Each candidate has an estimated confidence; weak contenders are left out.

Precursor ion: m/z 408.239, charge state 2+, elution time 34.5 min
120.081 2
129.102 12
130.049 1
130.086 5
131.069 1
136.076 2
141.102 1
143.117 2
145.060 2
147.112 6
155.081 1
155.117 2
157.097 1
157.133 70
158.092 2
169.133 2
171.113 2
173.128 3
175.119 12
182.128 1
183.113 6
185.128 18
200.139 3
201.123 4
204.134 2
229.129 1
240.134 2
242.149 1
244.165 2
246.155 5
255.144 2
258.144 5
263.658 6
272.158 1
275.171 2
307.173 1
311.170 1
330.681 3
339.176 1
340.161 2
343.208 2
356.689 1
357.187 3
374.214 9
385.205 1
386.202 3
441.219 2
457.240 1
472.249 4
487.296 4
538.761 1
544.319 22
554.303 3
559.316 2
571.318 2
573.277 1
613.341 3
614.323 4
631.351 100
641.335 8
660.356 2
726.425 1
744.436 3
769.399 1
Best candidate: ALSGLQAR (0.99)
Molecular formula: C34H62N12O11 | Explained intensity: 76% | Cleavages seen: 7 of 7
Fragment matches: 631.351 [y6], 157.133 [a2], 544.319 [y5], 185.128 [b2], 175.119 [y1], 374.214 [y3], 183.113 [LS-H2O internal], 258.144 [LSG internal], 246.155 [y2], 487.296 [y4], 201.123 [LS internal], 614.323 [y6-NH3], 357.187 [y3-NH3], 613.341 [y6-H2O], 386.202 [SGLQ internal], 173.128 [LS-CO internal], 744.436 [y7], 143.117 [GL-CO internal], 240.134 [LSG-H2O internal], 158.092 [y1-NH3], 171.113 [GL internal], 244.165 [a3], 145.060 [SG internal], 242.149 [LQ internal], 229.129 [y2-NH3], 307.173 [y6-H2O^2], 311.170 [b4-H2O], 272.158 [b3], 726.425 [y7-H2O]

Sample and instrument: Taxonomy: Marchantia polymorpha. Enzyme used for proteolysis: trypsin. Recorded with HCD fragmentation (instrument: Orbitrap Exploris 480).